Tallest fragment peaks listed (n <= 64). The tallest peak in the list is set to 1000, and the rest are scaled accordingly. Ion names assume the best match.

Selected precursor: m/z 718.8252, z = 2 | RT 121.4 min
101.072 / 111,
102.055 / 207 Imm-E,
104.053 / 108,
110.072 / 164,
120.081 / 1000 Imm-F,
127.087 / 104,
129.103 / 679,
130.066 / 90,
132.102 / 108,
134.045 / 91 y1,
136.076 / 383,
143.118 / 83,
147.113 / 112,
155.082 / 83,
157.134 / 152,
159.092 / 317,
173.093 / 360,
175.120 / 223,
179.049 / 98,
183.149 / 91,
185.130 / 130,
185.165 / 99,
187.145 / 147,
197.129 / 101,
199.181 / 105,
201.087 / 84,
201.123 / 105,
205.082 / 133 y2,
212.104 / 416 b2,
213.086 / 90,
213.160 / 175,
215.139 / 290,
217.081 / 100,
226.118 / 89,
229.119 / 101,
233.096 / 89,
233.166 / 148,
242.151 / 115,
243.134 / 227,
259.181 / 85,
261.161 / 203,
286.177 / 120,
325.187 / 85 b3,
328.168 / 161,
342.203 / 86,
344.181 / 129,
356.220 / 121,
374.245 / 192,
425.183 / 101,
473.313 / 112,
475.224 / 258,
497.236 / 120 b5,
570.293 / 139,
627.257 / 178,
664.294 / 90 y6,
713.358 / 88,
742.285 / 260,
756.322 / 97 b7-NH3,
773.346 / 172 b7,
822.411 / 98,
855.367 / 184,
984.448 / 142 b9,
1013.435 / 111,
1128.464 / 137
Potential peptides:
  PNLGDEFPNFTAD	0.99
PTMs: none; Molecular formula: C64H89N15O23; Precursor mass error: +7.1 ppm; Explained intensity: 24%; Organism: Nematostella vectensis; Neutral mass: 1435.636 Da; Peptide ends: one end was not made by the enzyme; Residues whose order the peaks leave open: P1-N2, G4-D5, E6-F7, P8-N9, F10-T11

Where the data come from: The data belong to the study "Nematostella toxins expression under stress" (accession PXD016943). Sample: Nematostella vectensis. Sample details: material: whole polyps (3 females pooled); strain: North Carolina population; treatment: control (20 °C, normal conditions). The digestion used trypsin. Instrument used: Q Exactive. Fragmentation used: HCD.